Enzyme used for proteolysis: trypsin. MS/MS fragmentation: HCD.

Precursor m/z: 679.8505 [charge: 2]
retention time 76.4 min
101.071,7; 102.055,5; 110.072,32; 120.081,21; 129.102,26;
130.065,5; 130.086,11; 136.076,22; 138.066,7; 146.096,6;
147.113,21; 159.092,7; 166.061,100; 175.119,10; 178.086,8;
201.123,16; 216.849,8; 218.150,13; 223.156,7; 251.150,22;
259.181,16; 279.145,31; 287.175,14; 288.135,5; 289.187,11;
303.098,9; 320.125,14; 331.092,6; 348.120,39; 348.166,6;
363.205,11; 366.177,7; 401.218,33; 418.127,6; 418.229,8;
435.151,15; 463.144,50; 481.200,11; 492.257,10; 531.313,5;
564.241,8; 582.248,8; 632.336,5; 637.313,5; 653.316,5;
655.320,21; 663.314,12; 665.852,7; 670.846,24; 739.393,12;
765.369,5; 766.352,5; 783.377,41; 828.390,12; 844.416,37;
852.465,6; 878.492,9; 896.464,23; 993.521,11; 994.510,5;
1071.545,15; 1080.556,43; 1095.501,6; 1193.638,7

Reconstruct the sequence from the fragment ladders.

Charge 2+ and m/z 679.8505 put the neutral mass of the precursor at 1357.686 Da.

Here is the y series, read from the C-terminus and starting from water plus a proton (19.018):
y1 147.113: +128.095 = K
y2 218.150: +71.037 = A
y3 289.187: +71.037 = A
y4 418.229: +129.042 = E
y5 531.313: +113.084 = L/I
y ion 878.492: +347.179 = an open gap
y ion 993.521: +115.029 = D
y ion 1080.556: +87.035 = S
y ion 1193.638: +113.082 = L/I
Gap between the last y ion and the whole peptide (MH+): 165.06 = H with the terminal +27.99

The b series goes from the N-terminus, and its starting value is a proton (1.007):
b1 166.061: +165.054 = H with the terminal +27.99
b2 279.145: +113.084 = L/I
b3 366.177: +87.032 = S
b4 481.200: +115.023 = D
b5 582.248: +101.048 = T
b7 828.390: +246.142 = a gap that could be F + V

Combined: [+27.9949]-HLSDT[246.142]LEAAK. These steps give only the mass of each gap. Leu and Ile weigh the same, so both are written L.

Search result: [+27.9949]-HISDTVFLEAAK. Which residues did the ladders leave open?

Gap 246.142 -> VF (246.137)
Total: 1357.688 Da calculated, 1357.686 Da from the precursor.

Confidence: 0.90
Assigned peaks: 102.055 = imm E, 110.072 = imm H, 120.081 = imm F, 129.102 = y1-H2O, 130.086 = y1-NH3, 138.066 = a1, 147.113 = y1, 166.061 = b1, 201.123 = y2-NH3, 218.150 = y2, 251.150 = a2, 279.145 = b2, 289.187 = y3, 348.166 = b3-H2O, 366.177 = b3, 418.229 = y4, 481.200 = b4, 531.313 = y5, 564.241 = b5-H2O, 582.248 = b5, 663.314 = b6-H2O, 670.846 = parent-H2O^2+, 828.390 = b7, 878.492 = y8, 993.521 = y9, 1080.556 = y10, 1193.638 = y11